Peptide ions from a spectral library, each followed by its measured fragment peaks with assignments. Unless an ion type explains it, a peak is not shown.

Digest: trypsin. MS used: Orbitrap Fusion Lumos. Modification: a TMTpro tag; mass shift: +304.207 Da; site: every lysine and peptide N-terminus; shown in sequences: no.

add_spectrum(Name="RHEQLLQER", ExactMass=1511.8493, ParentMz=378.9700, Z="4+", mz_values=np.array([110.0713, 175.1190, 285.8302, 287.1348, 291.1776, 299.6908, 304.1614, 364.2122, 415.1934, 428.2415, 432.2201, 484.7836, 528.2792, 541.3270, 545.3040, 727.4171, 855.4760]), intensity_values=np.array([8.5, 34.3, 14.1, 2.7, 2.9, 10.5, 11.6, 42.6, 21.4, 100.0, 50.6, 19.5, 2.2, 2.6, 15.0, 2.8, 3.6]), ann=["imm H", "y1", "b4^3+", "y2-NH3", "b2-NH3^2+", "b2^2+", "y2", "b3^2+", "y3-NH3", "b4^2+", "y3", "b5^2+", "y4-NH3", "b6^2+", "y4", "b3", "b4"])
Confidence: confident, 99%

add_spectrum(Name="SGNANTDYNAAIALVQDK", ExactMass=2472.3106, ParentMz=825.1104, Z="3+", mz_values=np.array([136.0756, 185.1281, 186.0869, 256.1650, 257.1244, 278.1130, 298.2125, 305.2141, 338.7004, 349.1500, 392.2459, 393.1396, 451.3193, 563.3104, 566.3460, 634.3475, 677.3782, 694.4045, 748.3893, 776.4496, 793.4725, 849.4371, 906.5566, 947.4380, 964.4636, 977.5936, 1090.6793, 1127.5271, 1161.7179, 1241.5691, 1312.6074, 1366.6154, 1383.6447]), intensity_values=np.array([21.7, 11.3, 5.4, 7.8, 5.8, 14.5, 3.9, 10.6, 8.3, 12.1, 7.0, 7.3, 70.8, 24.0, 76.0, 38.6, 29.7, 100.0, 41.4, 4.0, 66.8, 23.5, 36.1, 8.8, 83.3, 37.6, 12.3, 26.3, 5.0, 14.3, 12.3, 4.9, 22.5]), ann=["imm Y", "internal-AI", "internal-NA", "internal-AAI", "internal-NAA", "internal-YN", "internal-IAL", "cleaved tag", "y3-H2O^2+", "internal-YNA", "b1", "internal-DYN", "y1", "b3", "y2", "b4", "y3-NH3", "y3", "b5", "y4-NH3", "y4", "b6", "y5", "b7-NH3", "b7", "y6", "y7", "b8", "y8", "b9", "b10", "b11-NH3", "b11"])
Confidence: confident, 99%